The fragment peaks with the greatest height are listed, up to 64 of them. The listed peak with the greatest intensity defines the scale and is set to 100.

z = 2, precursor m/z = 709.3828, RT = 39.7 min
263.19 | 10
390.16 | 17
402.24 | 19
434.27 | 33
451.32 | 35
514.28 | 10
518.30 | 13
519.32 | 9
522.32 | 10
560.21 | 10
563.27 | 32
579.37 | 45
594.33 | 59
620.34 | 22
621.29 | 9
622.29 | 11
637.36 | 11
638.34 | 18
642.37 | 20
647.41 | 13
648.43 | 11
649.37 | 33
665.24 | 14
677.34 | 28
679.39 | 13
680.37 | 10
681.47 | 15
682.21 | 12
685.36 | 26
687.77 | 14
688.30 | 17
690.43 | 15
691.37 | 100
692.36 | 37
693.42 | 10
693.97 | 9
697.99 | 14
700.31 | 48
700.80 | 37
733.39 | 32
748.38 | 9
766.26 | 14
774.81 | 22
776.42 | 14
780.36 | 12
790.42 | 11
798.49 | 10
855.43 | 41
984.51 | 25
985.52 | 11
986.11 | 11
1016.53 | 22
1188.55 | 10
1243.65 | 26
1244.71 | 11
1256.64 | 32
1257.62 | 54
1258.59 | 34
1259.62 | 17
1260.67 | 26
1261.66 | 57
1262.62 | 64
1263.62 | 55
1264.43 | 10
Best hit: [TMTpro]-EEGIGPENLR
Conf.: firm
Mods: a TMTpro tag on the N-terminus; Formula: C54[13C]7H101N15[15N]2O21; Mass error: -1.6 ppm; Explained intensity: 26%; Bonds covered: 7 of 9; Organism: Homo sapiens; Neutral mass: 1416.751 Da
Annotation:
402.24  y3
434.27  b1
514.28  y4-NH3
563.27  b2
620.34  b3
621.29  b3 iso1
685.36  y6
700.31  parent-H2O^2
733.39  b4
790.42  b5
798.49  y7
855.43  y8
984.51  y9
985.52  y9 iso1
1016.53  b7
1243.65  b9
1244.71  b9 iso1

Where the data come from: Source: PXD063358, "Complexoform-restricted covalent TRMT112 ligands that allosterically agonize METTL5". The sample was taken from Homo sapiens. Recorded for this sample: strain: Ramos; material: cells; extract: streptavidin enrichment of probe-labelled proteins (protein-directed ABPP); method: TMT multiplex, MS3, Orbitrap; multiplexed conditions: DMSO or competitors FWG-1A, FWG-1B, FWG-2A, FWG-2B (50 µM, 3 h) followed by alkyne probes FWG-3A, FWG-3B, FWG-4A, FWG-4B (10 µM, 1 h); fraction: 04. Protease: trypsin. Fragmented by CID. Expect fragment mass errors of up to 0.5 m/z.